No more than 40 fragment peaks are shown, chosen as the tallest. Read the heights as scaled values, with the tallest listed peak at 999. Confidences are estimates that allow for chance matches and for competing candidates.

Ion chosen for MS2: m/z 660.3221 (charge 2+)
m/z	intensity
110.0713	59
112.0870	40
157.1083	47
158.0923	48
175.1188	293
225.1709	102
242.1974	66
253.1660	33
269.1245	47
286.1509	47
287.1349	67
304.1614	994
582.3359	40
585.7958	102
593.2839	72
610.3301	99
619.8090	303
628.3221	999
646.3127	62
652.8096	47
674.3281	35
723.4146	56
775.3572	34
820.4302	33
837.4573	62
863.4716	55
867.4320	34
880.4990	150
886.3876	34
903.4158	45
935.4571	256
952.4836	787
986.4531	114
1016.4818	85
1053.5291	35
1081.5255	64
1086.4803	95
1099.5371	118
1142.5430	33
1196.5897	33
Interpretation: RLM[Oxidation]QELNDER
Certainty: very high, 99%
Modifications: oxidation on M3
Monoisotopic mass: 1318.6299 Da
Precursor mass error: -0.2 ppm
Share of listed intensity explained: 74%
Backbone bonds with an ion: 5 of 9
Peak annotations: y1 = 175.1188; y2 = 304.1614; y5 = 646.3127; y6 = 775.3572; y7 = 903.4158; b5 = 674.3281; b8 = 1016.4818; y1-H2O = 157.1083; y1-NH3 = 158.0923; y2-H2O = 286.1509; y2-NH3 = 287.1349; y7-NH3 = 886.3876; y8-CH4SO = 986.4531; y9-CH4SO = 1099.5371; b2-NH3 = 253.1660; b5-CH4SO = 610.3301; b6-CH4SO = 723.4146; b7-CH4SO = 837.4573; b8-CH4SO = 952.4836; b9-CH4SO = 1081.5255; a2 = 242.1974; parent-CH4SO 2+ = 628.3221; immonium R-NH3 = 112.0870

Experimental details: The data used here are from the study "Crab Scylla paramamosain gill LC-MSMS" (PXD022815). The sample was prepared from Scylla paramamosain. Protease for the digest: trypsin. Acquisition details: instrument Orbitrap Fusion Lumos, fragmentation HCD.